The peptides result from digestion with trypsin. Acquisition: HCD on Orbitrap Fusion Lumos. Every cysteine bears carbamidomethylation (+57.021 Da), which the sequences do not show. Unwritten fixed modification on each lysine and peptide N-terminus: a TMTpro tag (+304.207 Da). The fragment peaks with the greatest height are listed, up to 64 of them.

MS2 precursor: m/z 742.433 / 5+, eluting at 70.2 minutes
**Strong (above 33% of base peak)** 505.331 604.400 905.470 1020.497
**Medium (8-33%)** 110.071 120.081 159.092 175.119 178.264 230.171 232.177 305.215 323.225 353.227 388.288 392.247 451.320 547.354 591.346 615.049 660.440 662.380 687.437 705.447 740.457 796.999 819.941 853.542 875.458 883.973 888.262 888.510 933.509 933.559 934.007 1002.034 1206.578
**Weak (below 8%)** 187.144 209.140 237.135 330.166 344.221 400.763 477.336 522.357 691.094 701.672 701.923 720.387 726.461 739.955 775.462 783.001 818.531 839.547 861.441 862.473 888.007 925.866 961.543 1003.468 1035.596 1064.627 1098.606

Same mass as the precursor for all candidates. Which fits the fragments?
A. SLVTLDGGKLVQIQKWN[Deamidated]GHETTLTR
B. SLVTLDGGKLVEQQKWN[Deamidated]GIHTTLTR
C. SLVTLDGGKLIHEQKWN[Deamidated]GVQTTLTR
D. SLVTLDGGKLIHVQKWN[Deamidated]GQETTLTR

Select D (SLVTLDGGKLIHVQKWN[Deamidated]GQETTLTR). The b and y ion matches total 13 for A, 12 for B, 16 for C and 21 for D.

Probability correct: 99%
Peaks accounted for: immonium H = 110.071, immonium W = 159.092, y1 = 175.119, internal HV-CO = 209.140, internal HV = 237.135, cleaved tag = 305.215, internal TLD = 330.166, b1 = 392.247, a2 = 477.336, b2 = 505.331, internal GGK = 547.354, y5 = 591.346, b3 = 604.400, b12^3 = 615.049, internal VQK = 660.440, internal DGGK = 662.380, b4-H2O = 687.437, b4 = 705.447, y6 = 720.387, b9^2 = 740.457, b10^2 = 796.999, b5 = 818.531, y11^2 = 819.941, b11^2 = 853.542, internal QKWN[Deamidated] = 862.473, y12-NH3^2 = 875.458, y12^2 = 883.973, y8 = 905.470, y19^3 = 925.866, y13^2 = 933.509, b6 = 933.559, y13^2 13C = 934.007, y14^2 = 1002.034, y9-NH3 = 1003.468, y9 = 1020.497, y10 = 1206.578